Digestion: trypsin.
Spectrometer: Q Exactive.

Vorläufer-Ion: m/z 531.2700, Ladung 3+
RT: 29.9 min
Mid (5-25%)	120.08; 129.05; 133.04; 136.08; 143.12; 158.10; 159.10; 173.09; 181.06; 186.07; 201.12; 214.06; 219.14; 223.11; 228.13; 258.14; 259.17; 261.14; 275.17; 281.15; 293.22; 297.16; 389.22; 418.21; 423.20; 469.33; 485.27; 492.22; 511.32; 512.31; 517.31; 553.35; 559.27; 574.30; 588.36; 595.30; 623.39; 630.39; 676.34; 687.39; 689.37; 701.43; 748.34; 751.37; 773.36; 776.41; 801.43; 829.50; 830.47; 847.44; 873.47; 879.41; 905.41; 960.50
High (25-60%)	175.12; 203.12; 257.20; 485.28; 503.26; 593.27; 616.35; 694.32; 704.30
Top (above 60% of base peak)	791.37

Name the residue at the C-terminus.
Lysine, K.

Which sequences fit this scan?
M[Oxidation]KLNIANPTTGC[Carbamidomethyl]QK
Confidence in the match: confident
Could also be: nothing close

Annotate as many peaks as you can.
mz,ion
275.17,y2
492.22,y4
593.27,y5
694.32,y6
791.37,y7
905.41,y8
389.22,b3
503.26,b4
616.35,b5
687.39,b6
801.43,b7
258.14,y2-NH3
773.36,y7-H2O
623.39,b6-CH4SO
588.36,a5
133.04,immonium C(cam)

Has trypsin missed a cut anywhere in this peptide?
missed=1; after K2.

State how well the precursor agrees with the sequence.
From the calculated m/z, 531.2692, an error of +1.5 ppm follows.